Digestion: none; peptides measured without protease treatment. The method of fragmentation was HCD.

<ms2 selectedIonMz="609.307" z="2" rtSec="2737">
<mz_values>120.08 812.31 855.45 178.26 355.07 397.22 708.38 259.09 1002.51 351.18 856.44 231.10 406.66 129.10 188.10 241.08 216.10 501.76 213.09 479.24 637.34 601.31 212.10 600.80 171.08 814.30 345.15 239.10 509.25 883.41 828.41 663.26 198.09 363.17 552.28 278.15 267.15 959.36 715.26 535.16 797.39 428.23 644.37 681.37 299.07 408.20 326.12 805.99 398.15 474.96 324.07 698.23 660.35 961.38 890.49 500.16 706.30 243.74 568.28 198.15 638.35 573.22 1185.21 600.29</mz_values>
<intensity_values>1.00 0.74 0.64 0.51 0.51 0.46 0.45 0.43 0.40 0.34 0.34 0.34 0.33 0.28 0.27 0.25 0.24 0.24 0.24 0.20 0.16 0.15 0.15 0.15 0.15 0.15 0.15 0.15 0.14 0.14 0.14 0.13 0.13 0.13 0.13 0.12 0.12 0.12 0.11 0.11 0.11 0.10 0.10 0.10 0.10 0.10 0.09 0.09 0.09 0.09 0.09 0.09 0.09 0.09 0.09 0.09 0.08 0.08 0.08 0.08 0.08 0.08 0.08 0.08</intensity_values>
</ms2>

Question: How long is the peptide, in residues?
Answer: Length: 10 residues.

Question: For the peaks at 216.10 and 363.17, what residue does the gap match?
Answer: gap=147.07; residue=phenylalanine (F); residue mass=147.07

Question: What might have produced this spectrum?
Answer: NTFFAKNGYR
How sure: almost certain

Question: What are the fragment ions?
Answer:
mz,ion
120.08,F immonium
188.10,a2
198.09,b2-18
216.10,b2
345.15,b3-18
363.17,b3
428.23,y7(2+)
501.76,y8(2+)
509.25,y4
552.28,y9(2+)
600.29,parent-18(2+)
600.80,parent-17(2+)
601.31,parent-17(2+)+i
637.34,y5
708.38,y6
855.45,y7
1002.51,y8

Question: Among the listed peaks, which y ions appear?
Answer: y4, y5, y6, y7, y8 and y9.